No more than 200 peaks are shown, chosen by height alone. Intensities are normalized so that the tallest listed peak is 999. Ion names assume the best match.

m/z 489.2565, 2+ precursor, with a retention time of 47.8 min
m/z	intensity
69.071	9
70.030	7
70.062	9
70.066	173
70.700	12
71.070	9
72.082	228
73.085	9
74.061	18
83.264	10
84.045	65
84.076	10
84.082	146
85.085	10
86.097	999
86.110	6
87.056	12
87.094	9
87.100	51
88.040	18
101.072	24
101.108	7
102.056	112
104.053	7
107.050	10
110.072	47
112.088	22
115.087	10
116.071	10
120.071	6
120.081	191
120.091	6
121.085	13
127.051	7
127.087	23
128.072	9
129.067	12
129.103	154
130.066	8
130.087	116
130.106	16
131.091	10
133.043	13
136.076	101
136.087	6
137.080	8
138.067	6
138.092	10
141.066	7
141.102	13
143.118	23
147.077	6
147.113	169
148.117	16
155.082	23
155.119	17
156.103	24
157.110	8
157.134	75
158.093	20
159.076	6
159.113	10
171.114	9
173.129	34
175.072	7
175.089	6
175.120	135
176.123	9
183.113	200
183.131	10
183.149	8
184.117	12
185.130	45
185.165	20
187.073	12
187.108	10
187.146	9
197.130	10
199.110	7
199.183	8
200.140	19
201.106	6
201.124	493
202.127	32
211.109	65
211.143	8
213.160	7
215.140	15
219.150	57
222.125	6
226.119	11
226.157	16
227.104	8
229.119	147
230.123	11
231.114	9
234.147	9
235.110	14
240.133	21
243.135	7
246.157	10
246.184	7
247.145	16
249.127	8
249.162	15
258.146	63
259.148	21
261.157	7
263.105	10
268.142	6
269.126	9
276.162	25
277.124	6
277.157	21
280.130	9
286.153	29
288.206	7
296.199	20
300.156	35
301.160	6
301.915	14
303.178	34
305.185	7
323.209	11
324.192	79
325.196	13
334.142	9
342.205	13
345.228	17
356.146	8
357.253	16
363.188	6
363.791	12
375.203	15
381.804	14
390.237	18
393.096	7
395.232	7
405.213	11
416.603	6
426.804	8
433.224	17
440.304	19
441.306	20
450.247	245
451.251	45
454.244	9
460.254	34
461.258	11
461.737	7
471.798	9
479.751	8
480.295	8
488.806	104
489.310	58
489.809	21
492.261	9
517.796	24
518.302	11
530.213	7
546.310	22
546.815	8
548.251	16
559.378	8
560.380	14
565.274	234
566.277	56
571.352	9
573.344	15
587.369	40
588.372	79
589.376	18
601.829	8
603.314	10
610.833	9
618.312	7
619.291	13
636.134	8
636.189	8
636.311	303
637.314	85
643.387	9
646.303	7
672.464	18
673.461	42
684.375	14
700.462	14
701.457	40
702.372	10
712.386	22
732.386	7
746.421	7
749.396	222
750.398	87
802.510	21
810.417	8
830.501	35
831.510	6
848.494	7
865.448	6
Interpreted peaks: {"72.082": "imm(V)", "73.085": "imm(V) isotope", "84.045": "imm(E-H2O)", "86.097": "imm(L/I)", "88.040": "imm(D)", "101.072": "imm(Q)", "102.056": "a1", "112.088": "imm(R-NH3)", "120.081": "imm(F)", "121.085": "imm(F) isotope", "157.110": "y1-H2O", "157.134": "internal-LA-CO", "158.093": "y1-NH3", "159.076": "internal-AD-CO", "175.120": "y1", "176.123": "y1 isotope", "185.130": "internal-LA", "185.165": "internal-VL-CO", "187.073": "internal-AD", "201.124": "a2", "202.127": "a2 isotope", "211.109": "b2-H2O", "213.160": "internal-VL", "229.119": "b2", "230.123": "b2 isotope", "235.110": "internal-DF-CO", "263.105": "internal-DF", "286.153": "y2-NH3", "300.156": "internal-LAD", "301.160": "internal-LAD isotope", "303.178": "y2", "324.192": "b3-H2O", "325.196": "b3-H2O isotope", "334.142": "internal-ADF", "342.205": "b3", "375.203": "y6++", "395.232": "b4-H2O", "433.224": "y3-NH3", "450.247": "y3", "451.251": "y3 isotope", "548.251": "y4-NH3", "565.274": "y4", "566.277": "y4 isotope", "619.291": "y5-NH3", "636.311": "y5", "637.314": "y5 isotope", "749.396": "y6", "750.398": "y6 isotope"}
Best match: EVLADFQR
P(correct): 0.99
Mods: none | Formula: C43H68N12O14 | Monoisotopic mass: 976.4978 Da | Share of listed intensity explained: 57% | Organism: Homo sapiens | Neutral mass: 976.498 Da

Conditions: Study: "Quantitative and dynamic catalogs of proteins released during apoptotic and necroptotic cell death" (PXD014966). The origin of the sample is Homo sapiens. Recorded for this sample: time: 7 h; method: label-free. Proteolysis was carried out with trypsin. Fragmentation method: HCD.